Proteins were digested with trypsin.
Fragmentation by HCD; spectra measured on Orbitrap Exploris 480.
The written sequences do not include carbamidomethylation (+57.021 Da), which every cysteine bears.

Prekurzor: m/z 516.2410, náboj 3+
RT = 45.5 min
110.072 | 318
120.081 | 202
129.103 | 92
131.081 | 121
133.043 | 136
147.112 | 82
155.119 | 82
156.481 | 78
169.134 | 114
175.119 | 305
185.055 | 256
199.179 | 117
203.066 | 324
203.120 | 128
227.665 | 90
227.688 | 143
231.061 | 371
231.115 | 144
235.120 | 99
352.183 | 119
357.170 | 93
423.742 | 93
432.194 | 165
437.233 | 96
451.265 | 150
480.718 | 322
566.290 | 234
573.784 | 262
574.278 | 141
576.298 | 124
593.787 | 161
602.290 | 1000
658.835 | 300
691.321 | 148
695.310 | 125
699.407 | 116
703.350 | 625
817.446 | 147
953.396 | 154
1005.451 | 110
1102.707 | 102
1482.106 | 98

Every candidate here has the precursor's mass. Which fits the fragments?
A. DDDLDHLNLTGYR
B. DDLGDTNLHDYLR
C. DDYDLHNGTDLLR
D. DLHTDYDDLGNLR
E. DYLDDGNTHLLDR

DDLGDTNLHDYLR, listed as B.

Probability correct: 0.99
What each peak is: {"175.119": "y1", "451.265": "y3", "566.290": "y4", "703.350": "y5", "352.183": "y5²⁺", "573.784": "y9²⁺", "602.290": "y10²⁺", "658.835": "y11²⁺", "231.061": "b2", "593.787": "y10-NH3²⁺", "203.066": "a2", "110.072": "immonium H"}